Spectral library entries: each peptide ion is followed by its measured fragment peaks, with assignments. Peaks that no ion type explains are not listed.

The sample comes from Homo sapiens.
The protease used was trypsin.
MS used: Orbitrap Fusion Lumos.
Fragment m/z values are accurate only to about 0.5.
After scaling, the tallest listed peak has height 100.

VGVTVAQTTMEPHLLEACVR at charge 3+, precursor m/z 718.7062
#1 157.07	19 = b2
#2 175.12	22 = y1
#3 256.12	17 = b3
#4 339.20	48 = b4-H2O
#5 357.22	30 = b4
#6 428.31	16 = a5
#7 448.22	15 = y4
#8 470.99	17 = y8²⁺
#9 519.51	43 = y9²⁺
#10 574.77	16 = y10-H2O²⁺
#11 577.29	15 = y5
#12 690.30	30 = y6
#13 700.13	18 = y12²⁺
#14 750.54	35 = y13²⁺
#15 803.45	25 = y7
#16 805.62	22 = y14-H2O²⁺
#17 850.09	59 = y15²⁺
#18 899.69	17 = y16²⁺
#19 1037.49	100 = y9
#20 1038.50	53 = y9 13C
#21 1166.59	23 = y10
#22 1167.56	17 = y10 13C
#23 1297.60	17 = y11
#24 1298.57	16 = y11 13C
#25 1398.58	16 = y12
Confidence: very high